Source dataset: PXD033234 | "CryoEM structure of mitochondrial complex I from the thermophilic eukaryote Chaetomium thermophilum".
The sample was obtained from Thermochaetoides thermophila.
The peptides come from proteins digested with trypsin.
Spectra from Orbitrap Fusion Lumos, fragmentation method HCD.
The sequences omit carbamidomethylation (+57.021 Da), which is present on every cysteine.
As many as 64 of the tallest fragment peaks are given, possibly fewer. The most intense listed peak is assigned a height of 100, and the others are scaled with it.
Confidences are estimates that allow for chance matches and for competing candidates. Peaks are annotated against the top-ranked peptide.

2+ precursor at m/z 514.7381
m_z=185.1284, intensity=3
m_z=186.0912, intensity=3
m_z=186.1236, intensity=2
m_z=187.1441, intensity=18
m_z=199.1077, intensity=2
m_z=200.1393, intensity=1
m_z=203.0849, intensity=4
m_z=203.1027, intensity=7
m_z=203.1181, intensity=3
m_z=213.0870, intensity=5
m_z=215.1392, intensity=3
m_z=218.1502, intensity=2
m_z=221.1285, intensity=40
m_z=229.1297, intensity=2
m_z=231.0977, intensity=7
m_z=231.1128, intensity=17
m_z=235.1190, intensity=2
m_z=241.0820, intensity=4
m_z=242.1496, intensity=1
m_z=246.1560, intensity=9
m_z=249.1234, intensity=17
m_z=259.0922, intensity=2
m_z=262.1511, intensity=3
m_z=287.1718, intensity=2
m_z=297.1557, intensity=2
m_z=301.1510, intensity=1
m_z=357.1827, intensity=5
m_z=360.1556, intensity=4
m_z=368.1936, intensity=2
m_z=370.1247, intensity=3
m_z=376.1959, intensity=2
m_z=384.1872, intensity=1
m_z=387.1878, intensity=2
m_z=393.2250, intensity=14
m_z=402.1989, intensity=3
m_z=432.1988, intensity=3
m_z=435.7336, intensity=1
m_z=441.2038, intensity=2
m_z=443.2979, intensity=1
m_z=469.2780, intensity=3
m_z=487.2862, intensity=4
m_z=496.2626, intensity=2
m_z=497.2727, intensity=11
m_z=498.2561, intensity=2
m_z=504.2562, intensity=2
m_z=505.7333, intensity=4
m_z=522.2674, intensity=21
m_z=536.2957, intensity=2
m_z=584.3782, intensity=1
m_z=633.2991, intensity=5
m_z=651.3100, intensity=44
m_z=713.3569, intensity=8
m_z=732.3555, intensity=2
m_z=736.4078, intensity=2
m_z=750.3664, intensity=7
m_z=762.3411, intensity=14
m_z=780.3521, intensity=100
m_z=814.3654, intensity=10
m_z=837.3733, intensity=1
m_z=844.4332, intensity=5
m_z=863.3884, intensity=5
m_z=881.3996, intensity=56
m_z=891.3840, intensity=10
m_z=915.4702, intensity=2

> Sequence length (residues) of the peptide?
8 amino acid residues.

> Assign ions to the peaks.
246.1560 [y2 +AR], 393.2250 [y3 +F], 522.2674 [y4 +E], 651.3100 [y5 +E], 780.3521 [y6 +E], 881.3996 [y7 +T], 441.2038 [y7^2], 249.1234 [b2 +FT], 229.1297 [y2-NH3], 376.1959 [y3-NH3], 504.2562 [y4-H2O], 633.2991 [y5-H2O], 762.3411 [y6-H2O], 863.3884 [y7-H2O], 432.1988 [y7-H2O^2], 231.1128 [b2-H2O], 360.1556 [b3-H2O], 221.1285 [a2], 505.7333 [precursor-H2O^2], 203.1027 [internal TE-CO], 213.0870 [internal TE-H2O], 231.0977 [internal TE], 241.0820 [internal EE-H2O], 259.0922 [internal EE]

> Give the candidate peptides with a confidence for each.
FTEEEFAR
Confidence in the match: confident
Other possibilities: none in contention

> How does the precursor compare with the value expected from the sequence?
The m/z calculates to 514.7378, so the error is +0.6 ppm.